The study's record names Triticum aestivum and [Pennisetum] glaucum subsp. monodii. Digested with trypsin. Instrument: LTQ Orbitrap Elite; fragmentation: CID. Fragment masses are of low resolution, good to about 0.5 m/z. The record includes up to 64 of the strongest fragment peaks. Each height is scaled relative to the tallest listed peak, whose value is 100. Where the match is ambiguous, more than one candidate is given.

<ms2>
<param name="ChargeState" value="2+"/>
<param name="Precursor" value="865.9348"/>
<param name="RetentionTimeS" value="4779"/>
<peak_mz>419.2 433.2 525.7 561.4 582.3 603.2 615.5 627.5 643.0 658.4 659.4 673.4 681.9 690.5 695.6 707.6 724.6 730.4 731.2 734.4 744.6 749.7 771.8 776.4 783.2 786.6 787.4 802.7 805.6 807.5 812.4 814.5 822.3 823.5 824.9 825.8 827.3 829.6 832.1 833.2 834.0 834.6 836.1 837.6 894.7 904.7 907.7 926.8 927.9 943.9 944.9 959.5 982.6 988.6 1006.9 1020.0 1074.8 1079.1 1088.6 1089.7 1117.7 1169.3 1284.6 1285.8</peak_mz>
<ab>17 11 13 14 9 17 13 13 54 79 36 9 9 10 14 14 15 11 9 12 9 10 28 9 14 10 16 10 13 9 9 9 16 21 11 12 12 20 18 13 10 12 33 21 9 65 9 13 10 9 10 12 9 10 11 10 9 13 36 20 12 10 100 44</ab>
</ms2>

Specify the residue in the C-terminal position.
R (arginine).

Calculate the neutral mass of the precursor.
Evaluating 2 × (m/z − 1.00728) gives 1729.855 Da.

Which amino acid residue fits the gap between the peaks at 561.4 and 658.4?
Delta = 97.0; match: proline (P) (residue mass 97.1).

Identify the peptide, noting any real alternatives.
1. LIGYPVSDDIPQEER (confidence 0.99)

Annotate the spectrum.
433.2 y3
561.4 y4
615.5 a6
643.0 y11++
658.4 y5
659.4 y5 13C
730.4 b7
1088.6 y9
1089.7 y9 13C
1284.6 y11
1285.8 y11 13C

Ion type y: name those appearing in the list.
y3, y4, y5, y9 and y11.

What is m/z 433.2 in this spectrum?
The signal at m/z 433.2 corresponds to y3, namely the last 3 residues (EER), charge 1+.